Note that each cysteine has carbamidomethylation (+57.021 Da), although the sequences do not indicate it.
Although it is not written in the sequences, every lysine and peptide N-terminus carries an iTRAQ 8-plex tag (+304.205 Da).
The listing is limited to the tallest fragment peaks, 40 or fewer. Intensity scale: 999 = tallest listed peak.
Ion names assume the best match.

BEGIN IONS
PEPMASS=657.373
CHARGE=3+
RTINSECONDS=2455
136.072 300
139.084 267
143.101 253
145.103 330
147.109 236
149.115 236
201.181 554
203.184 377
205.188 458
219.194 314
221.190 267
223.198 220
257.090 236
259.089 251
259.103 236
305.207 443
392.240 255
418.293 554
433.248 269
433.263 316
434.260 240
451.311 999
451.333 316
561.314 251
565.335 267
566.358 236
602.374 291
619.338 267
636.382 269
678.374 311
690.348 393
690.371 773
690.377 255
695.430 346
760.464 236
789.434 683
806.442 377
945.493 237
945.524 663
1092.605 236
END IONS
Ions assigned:
mz,ion
451.311,y1 +K
636.382,y3 +AN
433.263,b1 +Q
561.314,b2 +Q
690.371,b3 +E
789.434,b4 +V
945.524,b6 +VG
1092.605,b7 +F
Call: QQEVVGFLEANK, probability 99%
Mods: only the fixed ones
Elemental formula: C74[13C]14H144N22[15N]2O26
Bonds covered: 8 of 11
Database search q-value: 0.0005
From protein: SH3 domain binding glutamate rich protein (SH3BGR, A0ABI8A6U7)
Taxon: Felis catus

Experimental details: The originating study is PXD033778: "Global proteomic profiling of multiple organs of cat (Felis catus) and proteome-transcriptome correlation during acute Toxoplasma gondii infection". Sample: Felis catus. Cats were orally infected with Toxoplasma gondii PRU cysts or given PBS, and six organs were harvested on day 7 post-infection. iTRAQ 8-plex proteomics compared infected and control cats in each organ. Sample details: time: 7 days post-infection. Cleavage enzyme: trypsin. Acquisition instrument: TripleTOF 5600.